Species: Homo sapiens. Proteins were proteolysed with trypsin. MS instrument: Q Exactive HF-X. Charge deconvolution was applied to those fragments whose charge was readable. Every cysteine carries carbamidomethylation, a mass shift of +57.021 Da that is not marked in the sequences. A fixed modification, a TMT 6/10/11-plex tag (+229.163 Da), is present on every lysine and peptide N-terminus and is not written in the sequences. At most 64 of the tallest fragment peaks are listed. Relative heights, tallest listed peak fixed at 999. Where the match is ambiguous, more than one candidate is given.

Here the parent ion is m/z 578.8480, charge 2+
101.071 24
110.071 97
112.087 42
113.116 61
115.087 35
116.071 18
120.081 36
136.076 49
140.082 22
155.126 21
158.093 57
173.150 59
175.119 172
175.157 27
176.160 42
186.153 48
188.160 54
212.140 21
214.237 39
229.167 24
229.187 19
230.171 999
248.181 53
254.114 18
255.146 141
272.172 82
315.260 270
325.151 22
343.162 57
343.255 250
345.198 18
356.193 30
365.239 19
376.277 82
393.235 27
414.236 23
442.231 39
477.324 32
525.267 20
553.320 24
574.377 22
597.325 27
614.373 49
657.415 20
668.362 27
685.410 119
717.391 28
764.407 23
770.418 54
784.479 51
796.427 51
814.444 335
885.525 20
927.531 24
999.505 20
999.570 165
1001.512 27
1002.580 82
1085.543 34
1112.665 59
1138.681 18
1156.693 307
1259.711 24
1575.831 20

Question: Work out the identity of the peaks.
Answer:
112.087 Imm-R-NH3
158.093 y1-NH3
175.119 y1
230.171 tag ion
255.146 y2-NH3
272.172 y2
315.260 a1
343.162 PSSA internal
343.255 b1
356.193 y3-NH3
442.231 PSSAV internal
614.373 b4
657.415 a5
685.410 b5
717.391 y7
784.479 b6
796.427 y8-H2O
814.444 y8
885.525 b7
1156.693 p

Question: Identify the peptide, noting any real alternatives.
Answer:
* LPSSAVTPR	0.99

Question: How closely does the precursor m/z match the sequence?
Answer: The theoretical m/z is 578.8480, which gives an error of 0.0 ppm.

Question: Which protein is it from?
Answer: Agrin (AGRN, O00468), residues 1279 to 1287.